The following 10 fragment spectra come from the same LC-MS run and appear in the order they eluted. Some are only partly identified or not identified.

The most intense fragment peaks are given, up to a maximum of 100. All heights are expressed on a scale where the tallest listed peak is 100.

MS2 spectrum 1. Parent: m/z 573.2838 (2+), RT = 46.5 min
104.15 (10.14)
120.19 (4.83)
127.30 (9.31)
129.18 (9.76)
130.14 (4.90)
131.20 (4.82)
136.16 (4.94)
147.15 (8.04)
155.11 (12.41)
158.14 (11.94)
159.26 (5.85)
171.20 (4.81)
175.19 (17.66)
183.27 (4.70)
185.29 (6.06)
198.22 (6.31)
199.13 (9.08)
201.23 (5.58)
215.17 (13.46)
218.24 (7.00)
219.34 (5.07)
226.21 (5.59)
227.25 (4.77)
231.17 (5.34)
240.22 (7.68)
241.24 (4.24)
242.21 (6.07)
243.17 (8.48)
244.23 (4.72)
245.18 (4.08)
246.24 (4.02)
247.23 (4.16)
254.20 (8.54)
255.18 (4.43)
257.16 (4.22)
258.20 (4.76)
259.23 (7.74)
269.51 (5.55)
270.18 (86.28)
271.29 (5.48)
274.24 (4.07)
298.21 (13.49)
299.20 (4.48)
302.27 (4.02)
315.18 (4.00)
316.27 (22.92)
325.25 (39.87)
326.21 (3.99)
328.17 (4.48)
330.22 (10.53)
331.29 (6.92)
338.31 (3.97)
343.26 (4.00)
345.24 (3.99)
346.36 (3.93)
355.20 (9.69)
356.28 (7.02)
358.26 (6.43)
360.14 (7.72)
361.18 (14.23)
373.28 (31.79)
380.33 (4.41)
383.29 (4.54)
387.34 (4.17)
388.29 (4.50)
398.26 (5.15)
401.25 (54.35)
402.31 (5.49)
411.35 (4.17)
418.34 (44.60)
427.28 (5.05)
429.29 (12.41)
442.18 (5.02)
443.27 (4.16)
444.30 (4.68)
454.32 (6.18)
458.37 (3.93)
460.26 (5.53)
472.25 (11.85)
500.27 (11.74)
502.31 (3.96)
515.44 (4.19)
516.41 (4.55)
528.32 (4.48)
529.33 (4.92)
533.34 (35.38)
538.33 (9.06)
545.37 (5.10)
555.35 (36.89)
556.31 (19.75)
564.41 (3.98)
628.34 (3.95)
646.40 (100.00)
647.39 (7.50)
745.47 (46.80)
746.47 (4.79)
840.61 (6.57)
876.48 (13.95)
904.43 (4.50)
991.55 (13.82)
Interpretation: (+26)-AGDMVIDGSVR (90%)
Modifications: an acetaldehyde adduct on the N-terminus | Share of listed intensity explained: 51% | Bond coverage: 9 of 10
Assignments: imm M (104.15) | b2 (155.11) | y1-NH3 (158.14) | y1 (175.19) | a3 (242.21) | y2-NH3 (257.16) | b3 (270.18) | y2 (274.24) | y3-H2O (343.26) | y3 (361.18) | y7++ (373.28) | b4-H2O (383.29) | b4 (401.25) | b4 13C (402.31) | y4 (418.34) | a5 (472.25) | b5 (500.27) | y5 (533.34) | y6 (646.40) | y6 13C (647.39) | y7 (745.47) | y7 13C (746.47) | y8 (876.48) | y9 (991.55)

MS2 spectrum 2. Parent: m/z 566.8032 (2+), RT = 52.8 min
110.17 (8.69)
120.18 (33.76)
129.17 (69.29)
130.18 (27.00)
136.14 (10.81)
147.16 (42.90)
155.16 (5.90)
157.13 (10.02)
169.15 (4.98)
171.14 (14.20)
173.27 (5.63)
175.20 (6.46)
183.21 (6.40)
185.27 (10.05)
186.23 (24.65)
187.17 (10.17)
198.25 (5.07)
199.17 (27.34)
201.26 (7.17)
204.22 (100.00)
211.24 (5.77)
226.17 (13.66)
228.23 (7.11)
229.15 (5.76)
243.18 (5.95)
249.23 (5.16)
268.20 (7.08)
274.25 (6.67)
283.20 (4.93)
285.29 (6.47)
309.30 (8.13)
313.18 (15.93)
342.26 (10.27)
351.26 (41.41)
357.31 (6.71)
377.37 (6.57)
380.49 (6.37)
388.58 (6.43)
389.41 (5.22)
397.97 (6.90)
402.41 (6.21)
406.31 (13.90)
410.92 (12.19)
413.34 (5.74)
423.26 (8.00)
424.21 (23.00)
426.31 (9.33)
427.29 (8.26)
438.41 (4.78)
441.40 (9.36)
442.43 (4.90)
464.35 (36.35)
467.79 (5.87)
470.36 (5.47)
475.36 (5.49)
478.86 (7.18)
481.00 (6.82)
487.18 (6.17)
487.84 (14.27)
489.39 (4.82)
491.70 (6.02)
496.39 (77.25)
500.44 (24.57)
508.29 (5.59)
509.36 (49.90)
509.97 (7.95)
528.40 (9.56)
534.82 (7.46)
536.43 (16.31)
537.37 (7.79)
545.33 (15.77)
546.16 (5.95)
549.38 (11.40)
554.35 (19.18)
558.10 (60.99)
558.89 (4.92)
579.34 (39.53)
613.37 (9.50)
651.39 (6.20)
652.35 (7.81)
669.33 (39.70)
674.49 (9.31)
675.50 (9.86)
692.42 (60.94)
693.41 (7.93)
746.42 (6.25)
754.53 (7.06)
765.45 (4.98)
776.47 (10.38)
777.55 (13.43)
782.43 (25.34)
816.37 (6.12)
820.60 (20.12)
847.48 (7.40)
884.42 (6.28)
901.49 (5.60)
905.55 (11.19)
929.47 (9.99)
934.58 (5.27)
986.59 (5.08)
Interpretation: (+26)-DGNKLDLFGK (85%)
Modifications: an acetaldehyde adduct on the N-terminus | Share of listed intensity explained: 60% | Bond coverage: 9 of 9
Assignments: imm F (120.18) | y1-H2O (129.17) | y1 (147.16) | a2 (171.14) | y2-H2O (186.23) | b2 (199.17) | y2 (204.22) | b3 (313.18) | y3 (351.26) | y7++ (410.92) | a4 (413.34) | b4-H2O (423.26) | b4-NH3 (424.21) | b4 (441.40) | y4 (464.35) | y8++ (467.79) | y9++ (496.39) | b5-H2O (536.43) | b5 (554.35) | parent-H2O++ (558.10) | y5 (579.34) | b6-H2O (651.39) | b6-NH3 (652.35) | b6 (669.33) | y6 (692.42) | y6 13C (693.41) | b7-NH3 (765.45) | b7 (782.43) | y7 (820.60) | a8 (901.49) | b8 (929.47) | y8 (934.58) | b9 (986.59)

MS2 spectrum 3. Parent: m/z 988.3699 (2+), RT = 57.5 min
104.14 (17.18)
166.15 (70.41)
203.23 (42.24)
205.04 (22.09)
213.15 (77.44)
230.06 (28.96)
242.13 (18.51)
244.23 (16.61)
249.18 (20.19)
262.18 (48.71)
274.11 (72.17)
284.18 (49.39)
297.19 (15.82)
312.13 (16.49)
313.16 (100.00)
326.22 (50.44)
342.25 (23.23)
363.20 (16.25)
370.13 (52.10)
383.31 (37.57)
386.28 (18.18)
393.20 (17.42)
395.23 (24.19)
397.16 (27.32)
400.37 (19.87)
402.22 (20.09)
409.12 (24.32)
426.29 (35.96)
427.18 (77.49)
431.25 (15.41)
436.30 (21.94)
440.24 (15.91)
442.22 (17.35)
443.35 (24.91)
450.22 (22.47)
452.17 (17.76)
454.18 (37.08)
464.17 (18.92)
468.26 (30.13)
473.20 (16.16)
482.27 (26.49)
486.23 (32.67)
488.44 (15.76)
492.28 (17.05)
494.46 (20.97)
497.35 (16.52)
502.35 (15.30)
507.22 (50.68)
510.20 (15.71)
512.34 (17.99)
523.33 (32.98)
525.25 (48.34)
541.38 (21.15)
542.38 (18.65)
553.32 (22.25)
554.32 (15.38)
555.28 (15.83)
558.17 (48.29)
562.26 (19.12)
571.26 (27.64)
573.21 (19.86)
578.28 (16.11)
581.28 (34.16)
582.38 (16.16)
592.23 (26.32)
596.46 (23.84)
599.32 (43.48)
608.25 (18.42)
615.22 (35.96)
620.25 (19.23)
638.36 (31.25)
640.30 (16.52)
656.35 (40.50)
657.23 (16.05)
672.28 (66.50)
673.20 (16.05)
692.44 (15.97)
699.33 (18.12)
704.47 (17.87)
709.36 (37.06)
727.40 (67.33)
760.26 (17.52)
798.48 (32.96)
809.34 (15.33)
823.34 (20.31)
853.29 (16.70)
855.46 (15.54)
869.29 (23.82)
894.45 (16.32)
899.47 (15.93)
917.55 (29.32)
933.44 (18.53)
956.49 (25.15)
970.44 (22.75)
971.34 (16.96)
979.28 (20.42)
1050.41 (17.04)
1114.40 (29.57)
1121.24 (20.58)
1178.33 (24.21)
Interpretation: SDAPDLGAAGGM(ox)GGMGGMGGM(diox)M (65%) or SDAPDLGAAGGMGGM(ox)GGMGGM(diox)M (15%) or SDAPDLGAAGGM(ox)GGMGGMGGMM(diox) (5%)
Too few site-determining ions to place the modification firmly.
Assignments (top candidate): imm M (104.14) | b2 (203.23) | b3 (274.11) | y2 (313.16) | y3 (370.13) | y4 (427.18) | b5-H2O (468.26) | b5 (486.23) | y5 (558.17) | a6 (571.26) | b6-H2O (581.28) | b6-H2O 13C (582.38) | b6 (599.32) | y6 (615.22) | b7-H2O (638.36) | b7 (656.35) | b7 13C (657.23) | y7 (672.28) | y7 13C (673.20) | a8 (699.33) | b8-H2O (709.36) | b8 (727.40) | b9 (798.48) | b10 (855.46) | b11-H2O (894.45) | y13 (1178.33)

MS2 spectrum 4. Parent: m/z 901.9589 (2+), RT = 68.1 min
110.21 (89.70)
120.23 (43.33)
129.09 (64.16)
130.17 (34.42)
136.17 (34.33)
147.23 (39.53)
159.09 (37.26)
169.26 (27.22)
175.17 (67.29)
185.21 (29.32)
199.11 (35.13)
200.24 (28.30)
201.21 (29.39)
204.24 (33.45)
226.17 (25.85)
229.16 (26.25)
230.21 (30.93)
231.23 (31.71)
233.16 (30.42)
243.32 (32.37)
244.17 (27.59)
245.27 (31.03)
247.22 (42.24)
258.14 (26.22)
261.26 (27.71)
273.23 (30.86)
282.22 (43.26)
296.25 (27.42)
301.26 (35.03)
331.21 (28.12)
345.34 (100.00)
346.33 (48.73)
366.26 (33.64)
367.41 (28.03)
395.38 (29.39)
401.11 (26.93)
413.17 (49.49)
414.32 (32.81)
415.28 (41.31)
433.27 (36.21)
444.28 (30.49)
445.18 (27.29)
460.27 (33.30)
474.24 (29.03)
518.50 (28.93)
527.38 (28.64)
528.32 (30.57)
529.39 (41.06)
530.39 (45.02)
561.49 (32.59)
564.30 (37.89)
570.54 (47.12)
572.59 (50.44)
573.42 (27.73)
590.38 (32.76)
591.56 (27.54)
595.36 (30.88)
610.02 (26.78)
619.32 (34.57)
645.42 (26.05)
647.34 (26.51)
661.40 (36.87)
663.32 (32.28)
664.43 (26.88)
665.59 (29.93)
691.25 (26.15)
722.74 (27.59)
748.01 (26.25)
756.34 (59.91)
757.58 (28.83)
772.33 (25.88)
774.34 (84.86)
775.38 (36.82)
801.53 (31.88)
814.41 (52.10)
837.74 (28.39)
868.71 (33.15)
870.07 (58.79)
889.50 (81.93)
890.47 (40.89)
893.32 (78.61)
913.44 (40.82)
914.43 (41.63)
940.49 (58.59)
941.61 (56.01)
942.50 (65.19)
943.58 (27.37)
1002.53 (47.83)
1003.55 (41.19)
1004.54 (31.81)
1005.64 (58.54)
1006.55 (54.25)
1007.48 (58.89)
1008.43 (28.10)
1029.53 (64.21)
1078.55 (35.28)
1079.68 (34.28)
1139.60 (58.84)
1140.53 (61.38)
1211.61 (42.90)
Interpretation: KYN(deam)WAHLDIAGTAWR (70%) or KYNWAHLDIAGTAWR picked at isotope +1 (20%)
The extra dalton could be deamidation or an isotope peak.
Assignments (top candidate): imm H (110.21) | imm Y (136.17) | imm W (159.09) | y1 (175.17) | y10++ (570.54) | y5 (590.38) | b5-NH3 (647.34) | y6 (661.40) | y7 (774.34) | y7 13C (775.38) | b6 (801.53) | y8 (889.50) | y8 13C (890.47) | parent-H2O++ (893.32) | b7 (914.43) | y9 (1002.53) | b8 (1029.53) | y10 (1139.60)

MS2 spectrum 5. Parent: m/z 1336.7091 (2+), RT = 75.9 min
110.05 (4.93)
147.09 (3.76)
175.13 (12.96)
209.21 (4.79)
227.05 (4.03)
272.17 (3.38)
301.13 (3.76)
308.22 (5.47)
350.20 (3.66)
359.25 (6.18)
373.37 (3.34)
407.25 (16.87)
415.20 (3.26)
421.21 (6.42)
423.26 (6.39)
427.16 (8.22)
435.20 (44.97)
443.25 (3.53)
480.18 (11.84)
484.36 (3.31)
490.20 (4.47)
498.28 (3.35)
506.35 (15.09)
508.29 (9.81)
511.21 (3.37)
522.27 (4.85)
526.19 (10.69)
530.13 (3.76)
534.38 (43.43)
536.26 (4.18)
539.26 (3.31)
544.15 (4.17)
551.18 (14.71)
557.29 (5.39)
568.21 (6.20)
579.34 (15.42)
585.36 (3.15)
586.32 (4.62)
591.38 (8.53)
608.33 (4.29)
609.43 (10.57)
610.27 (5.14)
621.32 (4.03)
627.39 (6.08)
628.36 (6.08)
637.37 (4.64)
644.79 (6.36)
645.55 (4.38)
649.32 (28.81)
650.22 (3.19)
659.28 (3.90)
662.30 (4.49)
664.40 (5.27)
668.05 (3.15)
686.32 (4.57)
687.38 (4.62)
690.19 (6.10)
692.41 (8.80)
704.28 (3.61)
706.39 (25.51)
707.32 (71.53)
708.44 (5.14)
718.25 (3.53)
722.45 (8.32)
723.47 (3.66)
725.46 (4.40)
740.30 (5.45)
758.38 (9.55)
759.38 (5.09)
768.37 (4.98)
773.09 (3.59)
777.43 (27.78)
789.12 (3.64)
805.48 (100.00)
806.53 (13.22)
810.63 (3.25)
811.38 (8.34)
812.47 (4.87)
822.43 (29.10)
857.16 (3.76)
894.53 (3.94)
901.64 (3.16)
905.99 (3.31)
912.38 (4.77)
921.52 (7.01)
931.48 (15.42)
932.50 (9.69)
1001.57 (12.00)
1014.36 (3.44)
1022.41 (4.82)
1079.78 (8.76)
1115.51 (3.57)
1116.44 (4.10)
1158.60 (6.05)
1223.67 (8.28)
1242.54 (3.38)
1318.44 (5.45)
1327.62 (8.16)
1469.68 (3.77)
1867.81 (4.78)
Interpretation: IIAHVDGVPVLTSQYGTVN(deam)GQYALR (98%)
Modifications: deamidation on N19 | Share of listed intensity explained: 55% | Bond coverage: 15 of 24
Assignments: imm H (110.05) | y1 (175.13) | b2-H2O (209.21) | b2 (227.05) | y3 (359.25) | a4 (407.25) | b4 (435.20) | a5 (506.35) | y4 (522.27) | b5 (534.38) | a6 (621.32) | b6 (649.32) | b7 (706.39) | y6 (707.32) | y6 13C (708.44) | a8 (777.43) | b8 (805.48) | b8 13C (806.53) | y7 (822.43) | y8 (921.52) | b10 (1001.57) | y9 (1022.41) | y23++ (1223.67) | y11 (1242.54) | parent-H2O++ (1327.62)

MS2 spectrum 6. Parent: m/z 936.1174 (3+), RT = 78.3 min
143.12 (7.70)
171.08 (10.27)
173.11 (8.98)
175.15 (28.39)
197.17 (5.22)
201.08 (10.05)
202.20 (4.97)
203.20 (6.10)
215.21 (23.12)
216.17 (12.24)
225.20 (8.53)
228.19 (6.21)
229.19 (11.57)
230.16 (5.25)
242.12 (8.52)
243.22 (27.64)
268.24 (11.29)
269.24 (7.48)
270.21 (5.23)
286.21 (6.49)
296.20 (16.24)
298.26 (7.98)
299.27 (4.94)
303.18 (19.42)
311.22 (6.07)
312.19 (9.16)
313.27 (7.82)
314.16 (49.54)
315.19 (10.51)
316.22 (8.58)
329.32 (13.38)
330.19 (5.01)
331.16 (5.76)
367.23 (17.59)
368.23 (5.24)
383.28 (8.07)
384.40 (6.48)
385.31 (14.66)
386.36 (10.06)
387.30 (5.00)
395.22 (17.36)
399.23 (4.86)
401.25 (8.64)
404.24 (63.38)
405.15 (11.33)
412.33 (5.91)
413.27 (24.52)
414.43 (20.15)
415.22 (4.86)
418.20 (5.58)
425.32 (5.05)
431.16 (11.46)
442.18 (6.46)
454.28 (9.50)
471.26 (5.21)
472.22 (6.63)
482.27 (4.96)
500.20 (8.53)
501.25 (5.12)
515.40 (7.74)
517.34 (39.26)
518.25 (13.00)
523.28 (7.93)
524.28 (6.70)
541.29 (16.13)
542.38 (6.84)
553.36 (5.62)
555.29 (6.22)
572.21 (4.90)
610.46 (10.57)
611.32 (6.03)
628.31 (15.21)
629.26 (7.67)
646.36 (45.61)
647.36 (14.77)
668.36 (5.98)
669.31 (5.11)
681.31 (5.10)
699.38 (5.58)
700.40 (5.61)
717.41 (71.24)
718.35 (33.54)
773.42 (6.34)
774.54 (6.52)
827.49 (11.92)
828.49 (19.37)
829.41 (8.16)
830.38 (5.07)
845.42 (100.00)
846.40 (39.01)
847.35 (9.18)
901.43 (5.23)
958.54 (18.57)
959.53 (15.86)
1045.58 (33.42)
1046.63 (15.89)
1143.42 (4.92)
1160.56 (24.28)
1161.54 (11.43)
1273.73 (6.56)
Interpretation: ELAVQSANSTNSQ(deam)SDLDSIQAEITQR (30%) or ELAVQSAN(deam)STNSQSDLDSIQAEITQR (30%) or ELAVQSANSTN(deam)SQSDLDSIQAEITQR (25%) or ELAVQSANSTNSQSDLDSIQAEITQR picked at isotope +1 (5%)
Assignments (top candidate): y1 (175.15) | a2 (215.21) | b2-H2O (225.20) | b2 (243.22) | b3-H2O (296.20) | y2 (303.18) | b3 (314.16) | b4-H2O (395.22) | y3 (404.24) | y3 13C (405.15) | b4 (413.27) | y4 (517.34) | y4 13C (518.25) | b5 (541.29) | b5 13C (542.38) | b6 (628.31) | b6 13C (629.26) | y5 (646.36) | y5 13C (647.36) | b7-H2O (681.31) | y6-NH3 (700.40) | y6 (717.41) | y6 13C (718.35) | y7-H2O (827.49) | y7-NH3 (828.49) | y7-NH3 13C (829.41) | y7 (845.42) | y8 (958.54) | y9 (1045.58) | y9 13C (1046.63) | y10 (1160.56) | y10 13C (1161.54) | y11 (1273.73)

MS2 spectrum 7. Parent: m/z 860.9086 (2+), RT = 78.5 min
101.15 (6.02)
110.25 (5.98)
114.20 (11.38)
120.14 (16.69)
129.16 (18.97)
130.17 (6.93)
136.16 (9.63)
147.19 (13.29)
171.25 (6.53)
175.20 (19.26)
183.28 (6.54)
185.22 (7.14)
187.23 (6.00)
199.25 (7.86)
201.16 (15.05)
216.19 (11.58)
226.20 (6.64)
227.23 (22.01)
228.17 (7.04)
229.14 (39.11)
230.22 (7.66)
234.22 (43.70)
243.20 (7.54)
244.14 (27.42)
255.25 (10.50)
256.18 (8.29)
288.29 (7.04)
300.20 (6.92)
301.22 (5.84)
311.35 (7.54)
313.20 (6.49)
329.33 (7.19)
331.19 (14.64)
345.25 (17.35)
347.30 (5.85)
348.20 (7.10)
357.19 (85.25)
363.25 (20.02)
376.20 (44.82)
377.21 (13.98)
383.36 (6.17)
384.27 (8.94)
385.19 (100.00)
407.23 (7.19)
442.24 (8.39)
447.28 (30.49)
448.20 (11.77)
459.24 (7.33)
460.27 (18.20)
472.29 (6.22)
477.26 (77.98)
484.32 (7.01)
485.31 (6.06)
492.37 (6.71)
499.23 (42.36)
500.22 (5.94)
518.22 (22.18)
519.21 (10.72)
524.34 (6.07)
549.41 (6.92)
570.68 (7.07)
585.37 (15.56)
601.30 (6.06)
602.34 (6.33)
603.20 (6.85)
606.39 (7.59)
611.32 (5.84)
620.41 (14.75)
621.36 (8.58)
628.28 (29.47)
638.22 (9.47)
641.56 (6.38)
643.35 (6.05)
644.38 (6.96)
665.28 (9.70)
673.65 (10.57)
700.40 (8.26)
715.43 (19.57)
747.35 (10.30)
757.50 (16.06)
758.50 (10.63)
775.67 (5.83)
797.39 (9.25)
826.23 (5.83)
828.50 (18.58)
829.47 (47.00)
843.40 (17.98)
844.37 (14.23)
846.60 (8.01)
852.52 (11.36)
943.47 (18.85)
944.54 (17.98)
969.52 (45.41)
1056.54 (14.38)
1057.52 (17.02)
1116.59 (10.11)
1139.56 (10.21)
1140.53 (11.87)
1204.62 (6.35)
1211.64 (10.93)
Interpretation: (+26)-SDFAAM(ox)LDAHANFLR (90%)
Modifications: an acetaldehyde adduct on the N-terminus and oxidation on M6 | Share of listed intensity explained: 24% | Bond coverage: 13 of 14
Assignments: imm H (110.25) | b1 (114.20) | imm F (120.14) | y1 (175.20) | a2 (201.16) | b2 (229.14) | y2 (288.29) | a3 (348.20) | b3 (376.20) | b3 13C (377.21) | b4 (447.28) | b4 13C (448.20) | y8++ (472.29) | b5 (518.22) | y4 (549.41) | y5 (620.41) | b6 (665.28) | y12++ (673.65) | y6 (757.50) | y7 (828.50) | y8 (943.47) | y9 (1056.54)

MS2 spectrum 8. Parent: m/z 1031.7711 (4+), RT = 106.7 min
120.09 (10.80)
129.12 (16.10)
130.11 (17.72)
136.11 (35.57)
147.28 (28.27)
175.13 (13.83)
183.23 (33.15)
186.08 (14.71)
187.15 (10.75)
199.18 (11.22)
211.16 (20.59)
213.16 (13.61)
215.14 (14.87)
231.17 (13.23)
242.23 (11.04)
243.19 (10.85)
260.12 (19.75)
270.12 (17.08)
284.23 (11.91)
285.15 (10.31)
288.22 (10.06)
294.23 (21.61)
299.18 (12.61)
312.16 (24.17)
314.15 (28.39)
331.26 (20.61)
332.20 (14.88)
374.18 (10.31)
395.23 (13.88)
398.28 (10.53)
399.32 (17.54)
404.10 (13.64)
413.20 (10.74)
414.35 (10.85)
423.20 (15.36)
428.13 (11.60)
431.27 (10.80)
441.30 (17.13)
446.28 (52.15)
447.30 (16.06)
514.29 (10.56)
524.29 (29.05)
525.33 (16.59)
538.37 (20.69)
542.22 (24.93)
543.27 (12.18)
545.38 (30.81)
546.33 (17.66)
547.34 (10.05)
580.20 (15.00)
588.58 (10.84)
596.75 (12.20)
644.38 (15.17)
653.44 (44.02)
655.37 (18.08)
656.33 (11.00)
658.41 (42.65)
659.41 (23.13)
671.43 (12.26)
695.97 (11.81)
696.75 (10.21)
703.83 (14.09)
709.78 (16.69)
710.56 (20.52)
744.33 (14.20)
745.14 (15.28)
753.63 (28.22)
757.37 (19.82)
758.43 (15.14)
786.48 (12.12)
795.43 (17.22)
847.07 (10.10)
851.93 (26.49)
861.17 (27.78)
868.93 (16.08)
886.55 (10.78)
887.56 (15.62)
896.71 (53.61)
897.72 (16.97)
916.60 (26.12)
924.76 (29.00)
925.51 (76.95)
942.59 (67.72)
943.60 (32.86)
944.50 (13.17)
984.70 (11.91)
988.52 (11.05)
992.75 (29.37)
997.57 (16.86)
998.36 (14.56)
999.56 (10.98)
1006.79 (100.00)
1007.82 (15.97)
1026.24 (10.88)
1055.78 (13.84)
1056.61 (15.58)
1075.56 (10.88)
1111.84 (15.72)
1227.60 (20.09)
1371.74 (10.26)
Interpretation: ISEETH(cam)HALTELSTNAGYPITETLSGSGDLGQVLVDAIK (35%) or ISEETHH(cam)ALTELSTNAGYPITETLSGSGDLGQVLVDAIK (35%)
Too few site-determining ions to place the modification firmly.
Assignments (top candidate): y1-H2O (129.12) | y1-NH3 (130.11) | imm Y (136.11) | y1 (147.28) | b2-H2O (183.23) | y2-H2O (242.23) | y2 (260.12) | b3-H2O (312.16) | y3 (331.26) | a4 (431.27) | y4 (446.28) | y4 13C (447.30) | b9++ (538.37) | b5-H2O (542.22) | y5 (545.38) | b11++ (653.44) | y6 (658.41) | y6 13C (659.41) | b13++ (753.63) | y7 (757.37) | y16++ (786.48) | b15++ (861.17) | b16++ (896.71) | y9 (942.59) | y9 13C (943.60) | b18++ (1006.79) | b9 (1075.56) | b20++ (1111.84) | y14 (1371.74)

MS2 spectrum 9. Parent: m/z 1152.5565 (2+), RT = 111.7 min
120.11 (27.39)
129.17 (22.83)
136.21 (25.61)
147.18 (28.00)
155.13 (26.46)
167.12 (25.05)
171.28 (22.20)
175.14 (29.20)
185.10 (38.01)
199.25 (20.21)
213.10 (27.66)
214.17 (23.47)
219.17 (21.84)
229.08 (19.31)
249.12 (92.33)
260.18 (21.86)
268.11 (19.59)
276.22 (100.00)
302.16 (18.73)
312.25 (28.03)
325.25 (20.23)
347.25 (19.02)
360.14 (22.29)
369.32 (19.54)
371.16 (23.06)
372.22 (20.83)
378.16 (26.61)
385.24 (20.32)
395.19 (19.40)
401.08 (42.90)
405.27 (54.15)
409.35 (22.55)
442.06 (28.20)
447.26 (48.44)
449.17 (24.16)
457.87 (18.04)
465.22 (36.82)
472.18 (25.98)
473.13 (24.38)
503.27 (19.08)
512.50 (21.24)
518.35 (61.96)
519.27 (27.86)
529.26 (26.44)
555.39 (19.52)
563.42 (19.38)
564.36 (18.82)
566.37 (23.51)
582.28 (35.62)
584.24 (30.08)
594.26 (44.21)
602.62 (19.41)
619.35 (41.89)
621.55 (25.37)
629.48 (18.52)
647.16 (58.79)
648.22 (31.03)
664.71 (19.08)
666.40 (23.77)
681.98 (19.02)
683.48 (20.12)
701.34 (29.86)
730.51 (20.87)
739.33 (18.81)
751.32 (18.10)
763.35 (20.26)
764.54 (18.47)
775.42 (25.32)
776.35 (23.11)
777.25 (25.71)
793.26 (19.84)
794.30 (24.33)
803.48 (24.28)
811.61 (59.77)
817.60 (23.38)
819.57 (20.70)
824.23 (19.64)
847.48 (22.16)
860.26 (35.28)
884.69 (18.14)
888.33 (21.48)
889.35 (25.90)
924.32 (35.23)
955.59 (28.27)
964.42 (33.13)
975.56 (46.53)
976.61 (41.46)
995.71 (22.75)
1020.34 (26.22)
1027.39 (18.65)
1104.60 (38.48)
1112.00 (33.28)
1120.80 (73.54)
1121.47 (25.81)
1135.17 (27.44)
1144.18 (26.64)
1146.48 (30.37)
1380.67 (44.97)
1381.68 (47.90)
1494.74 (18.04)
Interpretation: M(ox)TESFAQLFEESLKEIETR (99%)
Modifications: oxidation on M1 | Share of listed intensity explained: 33% | Bond coverage: 12 of 18
Assignments: y1 (175.14) | b2 (249.12) | y2 (276.22) | b3-H2O (360.14) | b3 (378.16) | y3 (405.27) | b4-H2O (447.26) | b4 (465.22) | y4 (518.35) | y4 13C (519.27) | a5 (584.24) | b5-H2O (594.26) | y6 (775.42) | b7-H2O (793.26) | b7-NH3 (794.30) | y13++ (811.61) | b8 (924.32) | y16++ (964.42) | y8 (975.56) | y9 (1104.60) | y11 (1380.67) | y11 13C (1381.68)

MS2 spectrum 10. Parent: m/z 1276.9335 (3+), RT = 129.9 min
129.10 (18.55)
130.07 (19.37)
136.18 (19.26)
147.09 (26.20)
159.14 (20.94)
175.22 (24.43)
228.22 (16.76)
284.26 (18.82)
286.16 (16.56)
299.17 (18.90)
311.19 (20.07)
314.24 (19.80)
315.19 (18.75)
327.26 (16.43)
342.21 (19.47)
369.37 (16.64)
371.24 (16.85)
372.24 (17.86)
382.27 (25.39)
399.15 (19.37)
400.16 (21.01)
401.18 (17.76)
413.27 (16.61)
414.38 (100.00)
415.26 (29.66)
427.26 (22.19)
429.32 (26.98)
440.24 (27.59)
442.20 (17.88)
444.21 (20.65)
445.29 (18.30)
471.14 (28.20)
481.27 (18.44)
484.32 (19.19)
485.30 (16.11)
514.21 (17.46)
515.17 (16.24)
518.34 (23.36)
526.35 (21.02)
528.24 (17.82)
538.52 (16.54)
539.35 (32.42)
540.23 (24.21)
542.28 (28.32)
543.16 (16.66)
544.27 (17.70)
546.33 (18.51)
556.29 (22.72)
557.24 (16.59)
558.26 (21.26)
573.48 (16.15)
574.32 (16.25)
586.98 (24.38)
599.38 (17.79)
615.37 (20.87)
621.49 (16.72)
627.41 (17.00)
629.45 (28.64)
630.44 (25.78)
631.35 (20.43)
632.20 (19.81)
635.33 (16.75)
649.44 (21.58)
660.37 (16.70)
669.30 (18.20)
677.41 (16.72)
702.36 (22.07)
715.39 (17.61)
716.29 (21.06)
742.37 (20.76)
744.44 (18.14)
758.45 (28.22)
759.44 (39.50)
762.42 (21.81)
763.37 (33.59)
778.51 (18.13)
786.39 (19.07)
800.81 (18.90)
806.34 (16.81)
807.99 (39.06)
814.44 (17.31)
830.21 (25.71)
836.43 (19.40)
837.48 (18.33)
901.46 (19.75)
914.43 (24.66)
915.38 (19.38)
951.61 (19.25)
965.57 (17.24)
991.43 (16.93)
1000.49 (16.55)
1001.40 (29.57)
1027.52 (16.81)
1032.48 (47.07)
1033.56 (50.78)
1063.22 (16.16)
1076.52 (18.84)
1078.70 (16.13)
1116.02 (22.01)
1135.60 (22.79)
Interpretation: EAQAAQWELNYVALDGNIGC(cam)M(ox)VN(deam)GAGLAMGTMDIVK picked at isotope +1 (25%) or EAQAAQWELNYVALDGNIGC(cam)M(ox)VNGAGLAMGTMDIVK picked at isotope +2 (10%)
The extra dalton could be deamidation or an isotope peak.
Assignments (top candidate): y1-H2O (129.10) | y1-NH3 (130.07) | imm Y (136.18) | y1 (147.09) | imm W (159.14) | y3-NH3 (342.21) | b4 (400.16) | b5 (471.14) | y7 (763.37) | b8 (914.43) | y9 (965.57) | b9 (1027.52) | y11 (1135.60)

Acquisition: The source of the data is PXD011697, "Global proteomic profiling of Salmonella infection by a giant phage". The sample was obtained from Salmonella phage SPN3US. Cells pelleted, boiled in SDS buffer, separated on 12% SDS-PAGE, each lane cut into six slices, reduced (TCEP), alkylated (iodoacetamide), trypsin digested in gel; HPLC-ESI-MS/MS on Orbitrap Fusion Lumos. Sample conditions: material: cells; medium: M9CA medium with glucose. Protease used: trypsin. Note that the instrument was Orbitrap Fusion Lumos. Fragment tolerance: 0.5 m/z.